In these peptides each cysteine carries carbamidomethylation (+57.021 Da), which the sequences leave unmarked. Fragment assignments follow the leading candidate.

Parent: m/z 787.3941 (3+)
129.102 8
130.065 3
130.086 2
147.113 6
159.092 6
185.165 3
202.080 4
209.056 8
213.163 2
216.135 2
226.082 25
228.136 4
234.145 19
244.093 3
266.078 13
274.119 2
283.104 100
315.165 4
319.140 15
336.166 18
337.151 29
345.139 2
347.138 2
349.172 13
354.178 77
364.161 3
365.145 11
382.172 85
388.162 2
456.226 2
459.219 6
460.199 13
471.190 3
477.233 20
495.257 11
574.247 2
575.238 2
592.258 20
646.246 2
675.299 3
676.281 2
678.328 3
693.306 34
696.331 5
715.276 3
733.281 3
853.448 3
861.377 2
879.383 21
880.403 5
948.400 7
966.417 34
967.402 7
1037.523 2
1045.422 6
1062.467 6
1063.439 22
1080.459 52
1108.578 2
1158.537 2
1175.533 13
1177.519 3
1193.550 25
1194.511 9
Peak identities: 853.448 b9; 1037.523 y9; 1108.578 y10
Ranking:
1. ERPAAAVSAPCAAAEDAAILYSR (60%)
Observed mass: 2359.160 Da

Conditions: Source organism: Rattus norvegicus. Sample conditions: material: primary hippocampal neurons, immunoprecipitate; time: 10 days in vitro. The digesting enzyme was trypsin. Measured on Q Exactive HF-X. The peak lists were processed by MaxQuant, which moves fragments of known charge to their 1+ m/z.